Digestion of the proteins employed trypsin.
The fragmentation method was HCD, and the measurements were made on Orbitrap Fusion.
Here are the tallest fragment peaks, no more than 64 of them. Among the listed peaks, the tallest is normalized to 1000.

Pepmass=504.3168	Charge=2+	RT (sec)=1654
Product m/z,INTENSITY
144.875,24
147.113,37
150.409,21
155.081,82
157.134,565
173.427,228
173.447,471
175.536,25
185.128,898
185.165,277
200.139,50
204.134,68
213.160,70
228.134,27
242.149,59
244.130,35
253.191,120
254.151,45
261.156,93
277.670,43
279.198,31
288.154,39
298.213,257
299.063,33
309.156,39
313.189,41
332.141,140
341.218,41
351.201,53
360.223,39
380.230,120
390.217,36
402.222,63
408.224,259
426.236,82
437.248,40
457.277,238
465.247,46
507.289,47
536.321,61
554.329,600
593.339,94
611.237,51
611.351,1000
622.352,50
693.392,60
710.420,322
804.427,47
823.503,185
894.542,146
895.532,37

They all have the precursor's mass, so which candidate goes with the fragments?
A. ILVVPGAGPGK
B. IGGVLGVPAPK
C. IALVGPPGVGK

C: IALVGPPGVGK. For the b and y ions, the match counts are 3 for A, 4 for B and 12 for C.

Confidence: 0.98
Peak identities: 147.113 y_1 | 155.081 int GP | 157.134 a_2 | 185.128 b_2 | 185.165 int LV-CO | 204.134 y_2 | 213.160 int LV | 254.151 int VGP | 277.670 y_6^2 | 298.213 b_3 | 309.156 int GPPG | 341.218 int ALVG | 351.201 int VGPP | 360.223 y_4 | 408.224 int PPGVG | 457.277 y_5 | 554.329 y_6 | 611.351 y_7 | 693.392 y_8-NH3 | 710.420 y_8 | 823.503 y_9 | 894.542 y_10